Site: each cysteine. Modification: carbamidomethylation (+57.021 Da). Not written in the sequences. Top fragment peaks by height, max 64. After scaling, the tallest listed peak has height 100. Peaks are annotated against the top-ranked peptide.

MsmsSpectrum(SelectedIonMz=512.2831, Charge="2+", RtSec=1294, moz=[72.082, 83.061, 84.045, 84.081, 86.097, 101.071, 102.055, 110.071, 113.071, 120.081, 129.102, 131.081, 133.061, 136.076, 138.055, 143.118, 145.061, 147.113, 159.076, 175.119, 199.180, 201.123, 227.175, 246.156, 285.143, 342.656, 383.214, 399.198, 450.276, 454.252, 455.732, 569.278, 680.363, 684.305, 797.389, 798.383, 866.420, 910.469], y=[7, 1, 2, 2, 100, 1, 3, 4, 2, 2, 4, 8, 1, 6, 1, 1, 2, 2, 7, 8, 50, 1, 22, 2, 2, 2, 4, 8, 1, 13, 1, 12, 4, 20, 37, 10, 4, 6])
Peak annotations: 175.119 y1, 246.156 y2, 383.214 y3, 454.252 y4, 569.278 y5, 285.143 y5^2, 684.305 y6, 342.656 y6^2, 797.389 y7, 399.198 y7^2, 910.469 y8, 227.175 b2, 199.180 a2, 86.097 Imm-L/I, 110.071 Imm-H
Call: LLLDDAHAR
Probability correct: 99%
Elemental formula: C44H74N14O14
Calculated mass: 1022.5509 Da
Error: +0.7 ppm
Bonds covered: 8 of 8
Protein match: Ornithine carbamoyltransferase (argF, Q9A653)
Taxon: Caulobacter vibrioides
Precursor neutral mass: 1022.552 Da
Order not fixed by the main ion series: none

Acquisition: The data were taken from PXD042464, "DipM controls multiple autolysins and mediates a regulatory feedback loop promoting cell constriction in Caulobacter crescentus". Taxonomy: Caulobacter vibrioides. Cleaved with trypsin. Measured on Q Exactive Plus (HCD).